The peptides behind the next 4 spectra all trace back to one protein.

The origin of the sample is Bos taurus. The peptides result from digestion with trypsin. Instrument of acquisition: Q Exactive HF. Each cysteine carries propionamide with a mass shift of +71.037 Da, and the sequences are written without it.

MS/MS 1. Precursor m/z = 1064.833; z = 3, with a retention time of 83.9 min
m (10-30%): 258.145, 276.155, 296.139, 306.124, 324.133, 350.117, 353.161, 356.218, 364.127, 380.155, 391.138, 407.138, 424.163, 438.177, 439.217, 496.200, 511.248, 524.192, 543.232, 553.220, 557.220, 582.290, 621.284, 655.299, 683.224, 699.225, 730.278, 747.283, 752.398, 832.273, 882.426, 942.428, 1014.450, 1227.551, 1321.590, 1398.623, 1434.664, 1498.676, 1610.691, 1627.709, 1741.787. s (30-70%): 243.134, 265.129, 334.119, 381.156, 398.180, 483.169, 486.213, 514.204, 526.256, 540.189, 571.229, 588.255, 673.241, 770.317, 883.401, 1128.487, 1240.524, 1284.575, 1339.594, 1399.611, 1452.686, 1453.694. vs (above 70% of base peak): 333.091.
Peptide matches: {"GGPADLAGLEDEDVIIEVN(deam)GVNMLDESYEK": "almost certain, 98%"}
Peak assignments:
* 1128.487 = y9
* 1339.594 = b14
* 1399.611 = y12
* 1240.524 = b13
* 1284.575 = y11
* 1453.694 = b15 isotope
* 265.129 = b4-H2O
* 1452.686 = b15
* 770.317 = y6
* 883.401 = y7
* 243.134 = int LE
* 526.256 = y4
* 655.299 = y5
* 752.398 = b9
* 1498.676 = y13
* 582.290 = b7
* 439.217 = y3
* 1321.590 = b14-H2O
* 1014.450 = y8
* 1627.709 = y14
* 1227.551 = y10
* 380.155 = b5-H2O
* 1434.664 = b15-H2O
* 511.248 = b6
* 1610.691 = y14-NH3
* 356.218 = int IIE
* 276.155 = y2
* 258.145 = y2-H2O

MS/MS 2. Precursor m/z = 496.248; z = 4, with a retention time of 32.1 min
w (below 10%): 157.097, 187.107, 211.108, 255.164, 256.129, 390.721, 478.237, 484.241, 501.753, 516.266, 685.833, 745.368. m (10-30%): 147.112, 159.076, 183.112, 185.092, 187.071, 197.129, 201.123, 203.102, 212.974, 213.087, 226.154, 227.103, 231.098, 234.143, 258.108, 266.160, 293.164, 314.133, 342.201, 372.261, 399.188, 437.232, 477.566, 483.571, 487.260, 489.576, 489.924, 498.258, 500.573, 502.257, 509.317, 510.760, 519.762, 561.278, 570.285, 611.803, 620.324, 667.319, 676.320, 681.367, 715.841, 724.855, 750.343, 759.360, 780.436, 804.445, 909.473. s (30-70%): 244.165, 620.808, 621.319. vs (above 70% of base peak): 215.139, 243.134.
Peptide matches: {"LEVSSPETTEEVGDHKPK": "almost certain, 99%"}
Peak assignments:
* 243.134 = b2
* 215.139 = a2
* 244.165 = y2
* 620.808 = y11^2
* 509.317 = y4
* 681.367 = y6
* 724.855 = y13-H2O^2
* 498.258 = b5-H2O
* 227.103 = int PE
* 611.803 = y11-H2O^2
* 231.098 = int ET
* 519.762 = y9^2
* 203.102 = int TT
* 570.285 = y10^2
* 266.160 = int HK
* 510.760 = y9-H2O^2
* 780.436 = y7
* 147.112 = y1
* 342.201 = b3
* 372.261 = y3
* 226.154 = y2-H2O
* 676.320 = y12-H2O^2
* 185.092 = int SP
* 314.133 = int SPE
* 489.576 = y13^3
* 561.278 = y10-H2O^2
* 213.087 = int ET-H2O
* 909.473 = y8
* 516.266 = b5
* 255.164 = y4^2
* 187.107 = int VS
* 390.721 = y7^2
* 157.097 = int VG
* 478.237 = int DHKP

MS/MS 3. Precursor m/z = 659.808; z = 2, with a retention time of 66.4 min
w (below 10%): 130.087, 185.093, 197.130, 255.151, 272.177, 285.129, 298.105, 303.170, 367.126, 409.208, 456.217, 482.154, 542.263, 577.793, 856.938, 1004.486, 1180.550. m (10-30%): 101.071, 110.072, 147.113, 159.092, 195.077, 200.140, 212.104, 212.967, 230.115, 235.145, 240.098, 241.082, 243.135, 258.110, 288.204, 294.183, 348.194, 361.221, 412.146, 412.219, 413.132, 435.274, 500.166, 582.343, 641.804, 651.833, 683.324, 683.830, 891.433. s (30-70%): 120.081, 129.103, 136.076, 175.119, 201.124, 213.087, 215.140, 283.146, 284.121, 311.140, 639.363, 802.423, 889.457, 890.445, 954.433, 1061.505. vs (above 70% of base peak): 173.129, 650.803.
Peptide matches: {"QEGN(deam)SYGFFLR": "almost certain, 99%"}
Peak assignments:
* 650.803 = prec-H2O^2
* 639.363 = y5
* 120.081 = imm F
* 1061.505 = y9
* 889.457 = y7
* 136.076 = imm Y
* 175.119 = y1
* 802.423 = y6
* 241.082 = b2-NH3
* 435.274 = y3
* 240.098 = b2-H2O
* 230.115 = a2
* 500.166 = b5-NH3
* 412.146 = b4-H2O
* 413.132 = b4-NH3
* 101.071 = a1
* 288.204 = y2
* 258.110 = b2
* 582.343 = y4
* 1004.486 = y8
* 298.105 = b3-NH3

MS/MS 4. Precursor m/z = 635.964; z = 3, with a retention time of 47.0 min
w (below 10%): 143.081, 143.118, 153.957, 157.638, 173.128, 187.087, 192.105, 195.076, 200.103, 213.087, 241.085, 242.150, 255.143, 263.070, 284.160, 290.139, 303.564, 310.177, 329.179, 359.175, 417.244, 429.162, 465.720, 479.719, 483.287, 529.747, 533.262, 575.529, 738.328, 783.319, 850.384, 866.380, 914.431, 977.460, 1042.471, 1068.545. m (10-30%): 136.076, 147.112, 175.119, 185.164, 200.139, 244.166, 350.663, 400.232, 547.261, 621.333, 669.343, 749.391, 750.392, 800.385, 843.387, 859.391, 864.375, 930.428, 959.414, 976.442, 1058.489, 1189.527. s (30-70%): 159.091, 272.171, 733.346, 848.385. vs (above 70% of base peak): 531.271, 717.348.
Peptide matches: {"KAPSVM(ox)N(deam)GGAQMWMQPR": "highly likely, 95%"}
Peak assignments:
* 717.348 = y5
* 531.271 = y4
* 848.385 = y6
* 272.171 = y2
* 159.091 = imm W
* 400.232 = y3
* 859.391 = b9
* 930.428 = b10
* 175.119 = y1
* 959.414 = y7-NH3
* 1058.489 = b11
* 976.442 = y7
* 350.663 = y5-NH3^2
* 200.139 = b2
* 1189.527 = b12
* 465.720 = b10^2
* 255.143 = y2-NH3
* 483.287 = b5
* 529.747 = b11^2
* 359.175 = y5^2
* 284.160 = int PSV
* 242.150 = b5^2
* 200.103 = int AQ
* 866.380 = b16^2
* 263.070 = int M(ox)N(deam)
* 192.105 = y3-NH3^2

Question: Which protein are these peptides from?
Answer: Na(+)/H(+) exchange regulatory cofactor NHE-RF3 (PDZK1, Q3T0X8).

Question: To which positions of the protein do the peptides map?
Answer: QEGNSYGFFLR (15-25), KAPSVMNGGAQMWMQPR (117-133), LEVSSPETTEEVGDHKPK (359-376), GGPADLAGLEDEDVIIEVNGVNMLDESYEK (408-437).

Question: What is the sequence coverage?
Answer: Sequence coverage: 76/520 residues, 15%.